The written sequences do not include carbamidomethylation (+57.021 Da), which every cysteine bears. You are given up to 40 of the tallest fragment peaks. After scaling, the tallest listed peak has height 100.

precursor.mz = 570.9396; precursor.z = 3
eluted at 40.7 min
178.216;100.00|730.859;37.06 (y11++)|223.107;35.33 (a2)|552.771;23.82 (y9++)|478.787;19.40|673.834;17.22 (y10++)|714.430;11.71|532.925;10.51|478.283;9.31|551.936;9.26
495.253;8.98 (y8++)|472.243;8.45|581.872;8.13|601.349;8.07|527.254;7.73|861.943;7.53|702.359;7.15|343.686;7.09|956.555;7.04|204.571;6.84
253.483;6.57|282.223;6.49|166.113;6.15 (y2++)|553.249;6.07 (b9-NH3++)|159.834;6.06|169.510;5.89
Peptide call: SYNK(+114.04)DLESAEERR
Posterior probability: 0.90
Other possibilities: none in contention
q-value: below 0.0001; Taxon: Homo sapiens; Measured neutral mass: 1709.797 Da; Order not shown by the fragments: S1-Y2, L6-E11

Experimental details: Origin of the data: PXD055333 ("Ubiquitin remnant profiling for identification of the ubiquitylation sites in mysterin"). Organism: Homo sapiens. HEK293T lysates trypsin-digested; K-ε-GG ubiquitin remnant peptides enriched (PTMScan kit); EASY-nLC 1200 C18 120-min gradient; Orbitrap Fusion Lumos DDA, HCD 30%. Sample conditions: strain: HEK293T; material: cells; genotype: mysterin wild type overexpression; extract: K-ε-GG ubiquitin remnant peptide enrichment. Digested with trypsin. The measurements used Orbitrap Fusion Lumos as the mass spectrometer and HCD for fragmentation.